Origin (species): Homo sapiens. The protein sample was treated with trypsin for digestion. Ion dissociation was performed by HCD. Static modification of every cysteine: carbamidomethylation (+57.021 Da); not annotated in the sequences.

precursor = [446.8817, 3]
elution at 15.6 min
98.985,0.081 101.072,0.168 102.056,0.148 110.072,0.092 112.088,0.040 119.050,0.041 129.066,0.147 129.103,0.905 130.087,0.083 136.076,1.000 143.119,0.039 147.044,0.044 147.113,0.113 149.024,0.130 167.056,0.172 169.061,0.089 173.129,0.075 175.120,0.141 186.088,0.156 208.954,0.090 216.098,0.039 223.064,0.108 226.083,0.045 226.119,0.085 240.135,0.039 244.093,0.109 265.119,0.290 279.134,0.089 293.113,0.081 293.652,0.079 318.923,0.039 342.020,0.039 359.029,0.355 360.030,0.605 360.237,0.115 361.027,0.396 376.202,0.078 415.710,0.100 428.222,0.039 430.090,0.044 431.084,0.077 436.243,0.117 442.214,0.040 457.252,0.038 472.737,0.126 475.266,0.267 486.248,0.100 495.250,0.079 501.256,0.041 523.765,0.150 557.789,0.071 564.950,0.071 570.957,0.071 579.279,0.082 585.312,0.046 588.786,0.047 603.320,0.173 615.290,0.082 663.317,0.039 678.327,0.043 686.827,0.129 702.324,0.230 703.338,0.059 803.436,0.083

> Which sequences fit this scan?
YENESLQN(deam)GRK (prob. 95%)

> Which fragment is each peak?
101.072	imm Q
102.056	imm E
112.088	imm R-NH3
129.103	y1-H2O
130.087	y1-NH3
136.076	imm Y
147.113	y1
265.119	a2
293.113	b2
293.652	y5-NH3++
360.237	y3
457.252	y4-H2O
475.266	y4
523.765	y9++
579.279	y10-H2O++
603.320	y5
803.436	y7